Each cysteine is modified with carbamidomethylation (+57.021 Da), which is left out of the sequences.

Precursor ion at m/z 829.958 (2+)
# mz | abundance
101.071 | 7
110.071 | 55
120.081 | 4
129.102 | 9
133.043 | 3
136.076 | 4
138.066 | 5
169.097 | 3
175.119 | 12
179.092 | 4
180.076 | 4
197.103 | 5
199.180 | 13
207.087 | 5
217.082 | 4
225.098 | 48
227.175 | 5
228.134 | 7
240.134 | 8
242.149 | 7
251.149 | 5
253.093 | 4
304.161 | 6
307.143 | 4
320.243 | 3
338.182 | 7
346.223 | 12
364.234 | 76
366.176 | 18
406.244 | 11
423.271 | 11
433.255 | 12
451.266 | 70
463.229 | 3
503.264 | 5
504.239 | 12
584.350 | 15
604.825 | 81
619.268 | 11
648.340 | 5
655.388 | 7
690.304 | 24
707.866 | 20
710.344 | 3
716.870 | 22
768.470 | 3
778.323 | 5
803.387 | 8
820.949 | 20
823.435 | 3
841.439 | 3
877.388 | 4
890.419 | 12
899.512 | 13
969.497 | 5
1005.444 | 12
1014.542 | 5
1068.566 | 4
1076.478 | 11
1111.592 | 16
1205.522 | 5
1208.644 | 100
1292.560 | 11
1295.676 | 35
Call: LLHSPPDMLAPLAQR
Match probability: 99%
Competing matches: nothing close
Molecular formula: C74H123N21O20S; Calculated mass: 1657.8974 Da; Bond coverage: 10 of 14; From protein: Adhesion G-protein coupled receptor G2 (ADGRG2, Q8IZP9); Location: 408-422; Species: Homo sapiens; Observed mass: 1657.901 Da
Ions assigned: 101.071 Imm-Q, 110.071 Imm-H, 169.097 int. AP, 175.119 y1, 197.103 int. HS-28, 199.180 a2, 207.087 int. HS-18, 225.098 int. HS, 227.175 b2, 251.149 int. LH, 338.182 int. LHS, 346.223 b3-18, 364.234 b3, 423.271 a4, 433.255 b4-18, 451.266 b4, 584.350 y5, 604.825 y11^2, 648.340 y12^2, 655.388 y6, 707.866 y13-18^2, 716.870 y13^2, 768.470 y7, 820.949 prec-18^2, 899.512 y8, 1014.542 y9, 1111.592 y10, 1208.644 y11, 1295.676 y12

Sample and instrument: The analysed material came from Homo sapiens. Experimental condition: method: strong cation exchange fractionation; extract: strong cation exchange peptide fraction; fraction: SCX fraction X. Protease for the digest: trypsin. These are HCD spectra.